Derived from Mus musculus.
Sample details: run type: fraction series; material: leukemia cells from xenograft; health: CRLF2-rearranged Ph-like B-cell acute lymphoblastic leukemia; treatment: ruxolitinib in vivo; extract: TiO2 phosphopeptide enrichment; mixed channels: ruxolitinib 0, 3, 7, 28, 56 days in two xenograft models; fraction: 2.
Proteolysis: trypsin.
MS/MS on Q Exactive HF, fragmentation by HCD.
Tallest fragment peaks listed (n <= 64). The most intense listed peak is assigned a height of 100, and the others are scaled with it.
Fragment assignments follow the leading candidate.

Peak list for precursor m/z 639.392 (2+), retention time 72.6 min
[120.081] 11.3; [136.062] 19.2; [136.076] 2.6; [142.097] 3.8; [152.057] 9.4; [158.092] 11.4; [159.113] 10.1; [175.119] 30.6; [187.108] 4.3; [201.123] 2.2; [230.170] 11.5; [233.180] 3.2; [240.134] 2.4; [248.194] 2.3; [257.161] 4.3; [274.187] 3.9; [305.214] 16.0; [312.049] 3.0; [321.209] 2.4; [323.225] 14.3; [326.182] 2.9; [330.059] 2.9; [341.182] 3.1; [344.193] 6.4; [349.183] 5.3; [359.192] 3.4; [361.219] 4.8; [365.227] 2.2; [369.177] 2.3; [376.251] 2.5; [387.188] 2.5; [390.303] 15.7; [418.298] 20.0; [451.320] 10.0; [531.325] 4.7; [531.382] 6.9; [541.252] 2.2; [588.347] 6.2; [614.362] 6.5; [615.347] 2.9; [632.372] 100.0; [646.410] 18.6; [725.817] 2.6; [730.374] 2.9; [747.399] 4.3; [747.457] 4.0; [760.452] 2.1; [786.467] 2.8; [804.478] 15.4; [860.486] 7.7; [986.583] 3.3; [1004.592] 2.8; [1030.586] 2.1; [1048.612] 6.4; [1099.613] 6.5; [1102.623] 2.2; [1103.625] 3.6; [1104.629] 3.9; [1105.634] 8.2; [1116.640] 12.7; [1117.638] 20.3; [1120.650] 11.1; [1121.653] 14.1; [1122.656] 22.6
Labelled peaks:
175.12 y1 +R
274.19 y2 +V
361.22 y3 +S
531.33 y5 +GI
632.37 y6 +T
747.40 y7 +D
860.49 y8 +L
418.30 b1 +[+304.2071]-I
531.38 b2 +L
646.41 b3 +D
747.46 b4 +T
804.48 b5 +G
1004.59 b7 +IS
158.09 y1-NH3
257.16 y2-NH3
344.19 y3-NH3
614.36 y6-H2O
615.35 y6-NH3
730.37 y7-NH3
786.47 b5-H2O
986.58 b7-H2O
390.30 a1
159.11 int SV-CO
187.11 int SV
201.12 int IS
359.19 int TGIS
387.19 int LDTG
305.21 whole tag
Candidate sequences: {"[+304.2071]-ILDTGISVR": "99%"}
PTMs: a TMTpro tag on the N-terminus
Elemental formula: C50[13C]7H101N13[15N]2O17
Theoretical neutral mass: 1276.7675 Da
Bond coverage: 8 of 8
Precursor neutral mass: 1276.769 Da